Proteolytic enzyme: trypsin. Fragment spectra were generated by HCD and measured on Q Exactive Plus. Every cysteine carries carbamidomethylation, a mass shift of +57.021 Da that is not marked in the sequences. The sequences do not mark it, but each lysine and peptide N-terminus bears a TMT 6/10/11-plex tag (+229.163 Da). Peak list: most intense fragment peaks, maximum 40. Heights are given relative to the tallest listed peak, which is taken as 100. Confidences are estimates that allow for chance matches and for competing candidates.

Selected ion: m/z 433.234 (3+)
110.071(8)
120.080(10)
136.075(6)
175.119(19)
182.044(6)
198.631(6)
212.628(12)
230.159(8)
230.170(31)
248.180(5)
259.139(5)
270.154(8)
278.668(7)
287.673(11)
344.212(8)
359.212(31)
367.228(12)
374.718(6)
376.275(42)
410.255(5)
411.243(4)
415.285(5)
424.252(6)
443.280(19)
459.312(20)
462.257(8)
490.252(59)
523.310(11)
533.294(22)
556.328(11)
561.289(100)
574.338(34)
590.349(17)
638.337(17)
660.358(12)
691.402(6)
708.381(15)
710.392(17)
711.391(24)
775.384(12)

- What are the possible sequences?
  EMAVDM[Oxidation]K
Conf.: secure

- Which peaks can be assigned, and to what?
  230.170: intact tag
270.154: y5+++
359.212: b1+
376.275: y1+
459.312: y2-CH4SO+
462.257: a2+
490.252: b2+
523.310: y2+
533.294: a3+
561.289: b3+
574.338: y3-CH4SO+
638.337: y3+
660.358: b4+
775.384: b5+